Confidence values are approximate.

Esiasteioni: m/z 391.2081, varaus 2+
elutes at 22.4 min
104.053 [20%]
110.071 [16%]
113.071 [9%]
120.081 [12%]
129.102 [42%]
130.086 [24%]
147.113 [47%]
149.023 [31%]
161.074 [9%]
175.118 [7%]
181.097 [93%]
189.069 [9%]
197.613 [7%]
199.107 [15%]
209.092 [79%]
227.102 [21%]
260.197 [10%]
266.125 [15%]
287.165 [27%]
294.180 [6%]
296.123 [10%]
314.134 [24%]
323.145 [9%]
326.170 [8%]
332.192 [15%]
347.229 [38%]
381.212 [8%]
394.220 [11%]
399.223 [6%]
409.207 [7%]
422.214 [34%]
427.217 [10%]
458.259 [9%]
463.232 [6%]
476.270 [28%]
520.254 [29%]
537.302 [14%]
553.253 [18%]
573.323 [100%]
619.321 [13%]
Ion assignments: {"147.11": "y1 +K", "260.20": "y2 +L", "347.23": "y3 +S", "476.27": "y4 +E", "573.32": "y5 +P", "287.17": "y5^2+", "209.09": "b2 +[Gln->pyro-Glu]-QP", "129.10": "y1-H2O", "130.09": "y1-NH3", "458.26": "y4-H2O", "181.10": "a2", "199.11": "int. PE-CO", "227.10": "int. PE", "296.12": "int. PES-H2O", "314.13": "int. PES", "427.22": "int. PESL"}
Hits:
1. [Gln->pyro-Glu]-QPPESLK (99%)
Modified residues: cyclisation to pyroglutamate on the N-terminus
Chemical formula: C35H56N8O12
Backbone bonds with an ion: 5 of 6
Residues the ladder does not order: Q1-P2

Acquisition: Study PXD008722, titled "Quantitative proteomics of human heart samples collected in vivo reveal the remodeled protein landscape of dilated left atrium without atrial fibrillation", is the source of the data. The analysed material came from Homo sapiens. Experimental condition: material: right atrium biopsy; clinical group: mitral valve regurgitation; fraction: 10. Cleaved with trypsin. Fragmentation was carried out by HCD, with Q Exactive as the instrument.